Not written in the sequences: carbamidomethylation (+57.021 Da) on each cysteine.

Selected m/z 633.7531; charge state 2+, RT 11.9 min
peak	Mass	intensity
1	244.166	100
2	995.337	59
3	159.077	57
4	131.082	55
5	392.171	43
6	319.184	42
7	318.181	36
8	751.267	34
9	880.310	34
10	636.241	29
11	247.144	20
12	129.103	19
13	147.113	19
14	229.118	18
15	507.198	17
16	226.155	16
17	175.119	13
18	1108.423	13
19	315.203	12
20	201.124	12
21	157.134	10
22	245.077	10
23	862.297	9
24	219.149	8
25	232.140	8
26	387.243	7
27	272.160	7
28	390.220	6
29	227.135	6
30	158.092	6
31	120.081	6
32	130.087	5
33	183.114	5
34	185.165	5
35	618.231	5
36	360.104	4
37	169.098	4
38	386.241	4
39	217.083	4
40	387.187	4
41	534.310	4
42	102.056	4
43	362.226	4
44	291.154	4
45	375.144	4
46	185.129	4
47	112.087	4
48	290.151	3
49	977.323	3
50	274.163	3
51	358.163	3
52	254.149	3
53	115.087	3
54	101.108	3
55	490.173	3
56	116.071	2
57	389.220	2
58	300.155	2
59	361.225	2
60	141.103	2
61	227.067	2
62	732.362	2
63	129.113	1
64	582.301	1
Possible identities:
1) SALDEDEDCGR | 99%
Calculated mass: 1265.4830 Da
Mass error: +6.8 ppm
Bond coverage: 9 of 10
Measured neutral mass: 1265.492 Da
Residues the ladder does not order: S1-A2
Explained peaks: 244.166 is a3, 995.337 is y8, 159.077 is b2, 131.082 is a2, 392.171 is y3, 751.267 is y6, 880.310 is y7, 636.241 is y5, 229.118 is internal-LD, 507.198 is y4, 175.119 is y1, 1108.423 is y9, 201.124 is internal-LD-CO, 157.134 is internal-AL-CO, 245.077 is internal-DE, 862.297 is y7-H2O, 232.140 is y2, 272.160 is b3, 158.092 is y1-NH3, 618.231 is y5-H2O, 360.104 is internal-DED, 217.083 is internal-DE-CO, 387.187 is b4, 102.056 is Imm-E, 375.144 is y3-NH3, 185.129 is internal-AL, 112.087 is Imm-R-NH3, 977.323 is y8-H2O, 358.163 is internal-LDE, 254.149 is b3-H2O, 490.173 is y4-NH3, 300.155 is internal-ALD, 227.067 is internal-DE-H2O, 129.113 is Imm-R

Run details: The sample under study is from Felis catus. Sample conditions: material: brain tissue; health: healthy. For digestion, trypsin was used. Acquired on Q Exactive HF with HCD.